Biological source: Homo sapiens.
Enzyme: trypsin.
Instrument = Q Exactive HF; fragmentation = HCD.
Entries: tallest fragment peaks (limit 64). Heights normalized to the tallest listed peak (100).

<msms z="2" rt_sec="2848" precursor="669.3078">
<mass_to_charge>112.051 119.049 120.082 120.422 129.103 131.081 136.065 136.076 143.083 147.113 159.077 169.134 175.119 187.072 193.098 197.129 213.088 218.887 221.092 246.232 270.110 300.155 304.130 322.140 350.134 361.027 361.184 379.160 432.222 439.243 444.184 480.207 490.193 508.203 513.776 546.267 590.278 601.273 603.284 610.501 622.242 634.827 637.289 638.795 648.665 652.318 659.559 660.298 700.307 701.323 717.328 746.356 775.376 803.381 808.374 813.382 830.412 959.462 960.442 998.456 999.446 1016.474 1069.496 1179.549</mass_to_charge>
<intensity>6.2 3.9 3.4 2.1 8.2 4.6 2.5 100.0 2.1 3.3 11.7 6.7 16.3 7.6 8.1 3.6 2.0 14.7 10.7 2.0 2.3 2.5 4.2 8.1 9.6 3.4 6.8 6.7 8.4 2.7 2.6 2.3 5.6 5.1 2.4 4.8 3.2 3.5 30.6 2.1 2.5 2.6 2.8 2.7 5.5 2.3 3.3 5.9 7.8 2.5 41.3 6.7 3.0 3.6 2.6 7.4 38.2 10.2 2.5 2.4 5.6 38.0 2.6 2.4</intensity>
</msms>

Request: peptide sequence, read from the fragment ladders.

Precursor m/z 669.3078 at 2+ works out to 1336.601 Da neutral mass.

The y series is read from the C-terminus and starts from water plus a proton (19.018):
y1 175.119: +156.101 = R
y ion 361.184: +186.065 = a gap that fits W, or A + D, or E + G (order open)
y ion 432.222: +71.038 = A
y ion 546.267: +114.045 = N
y ion 603.284: +57.017 = G
y ion 717.328: +114.044 = N
y ion 830.412: +113.084 = L/I
y ion 959.462: +129.050 = E
y ion 1016.474: +57.012 = G
y ion 1179.549: +163.075 = Y
Spacing between the final y ion and MH+: 158.06 = a gap that fits A + S, or G + T (order open)

b-ion series, N-terminus onward, starting at 1.007 (a proton):
b2 159.077: +158.070 = a gap that fits A + S, or G + T (order open)
b3 322.140: +163.063 = Y
b4 379.160: +57.020 = G
b5 508.203: +129.043 = E

These singly charged ions give only part of the sequence: [158.070]YGELNGNA[186.065]R. Leu and Ile weigh the same, so both are written L.

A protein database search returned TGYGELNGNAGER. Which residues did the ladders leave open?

158.070: TG, 158.069 by calculation
186.065: GE, 186.064 by calculation
Total: 1336.601 Da calculated, 1336.601 Da from the precursor.

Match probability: 99%
What each peak is: 131.08 (a2); 136.08 (immonium Y); 159.08 (b2); 175.12 (y1); 187.07 (internal GE); 193.10 (internal GY-CO); 221.09 (internal GY); 300.16 (internal GEL); 304.13 (b3-H2O); 322.14 (b3); 350.13 (internal YGE); 361.18 (y3); 379.16 (b4); 432.22 (y4); 480.21 (a5); 490.19 (b5-H2O); 508.20 (b5); 546.27 (y5); 590.28 (y11++); 603.28 (y6); 660.30 (prec-H2O++); 700.31 (y7-NH3); 717.33 (y7); 813.38 (y8-NH3); 830.41 (y8); 959.46 (y9); 998.46 (y10-H2O); 999.45 (y10-NH3); 1016.47 (y10); 1179.55 (y11)